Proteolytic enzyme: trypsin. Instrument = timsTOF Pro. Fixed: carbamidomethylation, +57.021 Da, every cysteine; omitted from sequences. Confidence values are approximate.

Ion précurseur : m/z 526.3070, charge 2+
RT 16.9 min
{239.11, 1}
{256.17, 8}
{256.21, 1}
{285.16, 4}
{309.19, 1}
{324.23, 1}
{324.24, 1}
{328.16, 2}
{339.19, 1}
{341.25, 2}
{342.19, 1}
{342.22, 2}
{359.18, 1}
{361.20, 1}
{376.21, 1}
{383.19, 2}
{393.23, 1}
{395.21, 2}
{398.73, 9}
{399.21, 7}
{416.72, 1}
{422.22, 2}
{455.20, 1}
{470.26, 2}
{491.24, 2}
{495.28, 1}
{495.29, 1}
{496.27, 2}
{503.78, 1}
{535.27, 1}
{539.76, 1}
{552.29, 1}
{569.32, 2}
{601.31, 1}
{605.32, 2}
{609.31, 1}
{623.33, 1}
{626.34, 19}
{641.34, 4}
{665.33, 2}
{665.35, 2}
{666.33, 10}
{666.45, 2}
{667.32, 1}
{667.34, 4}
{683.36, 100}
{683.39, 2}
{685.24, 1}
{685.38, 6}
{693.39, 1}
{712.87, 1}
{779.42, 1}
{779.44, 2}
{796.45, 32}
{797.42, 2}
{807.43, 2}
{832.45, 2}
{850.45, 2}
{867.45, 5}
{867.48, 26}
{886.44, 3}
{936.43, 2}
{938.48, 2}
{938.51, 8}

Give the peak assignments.
256.17: b3, 285.16: y5(2+), 342.19: y7(2+), 395.21: internal GLHS, 398.73: y8(2+), 399.21: y3, 552.29: y5-17, 569.32: y5, 609.31: y6-17, 626.34: y6, 665.35: y7-18, 666.33: y7-17, 683.36: y7, 779.42: y8-17, 796.45: y8, 850.45: y9-17, 867.48: y9, 938.51: y10

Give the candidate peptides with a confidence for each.
LAAIGGGLHSR [very strong, 99%]

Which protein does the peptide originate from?
Ryanodine receptor (EDS130_LOCUS30046, A0A815CP32, Adineta ricciae), residues 3029 to 3039 (other genes whose proteins hold it: 10).

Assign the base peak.
For m/z 683.36, the assignment is y7: the last 7 residues (GGGLHSR), charge 1+.

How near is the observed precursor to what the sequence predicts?
m/z calculated: 526.3040. Resulting error: +5.7 ppm.

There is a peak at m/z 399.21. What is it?
The ion at m/z 399.21 is y3, corresponding to the last 3 residues (HSR), charge 1+.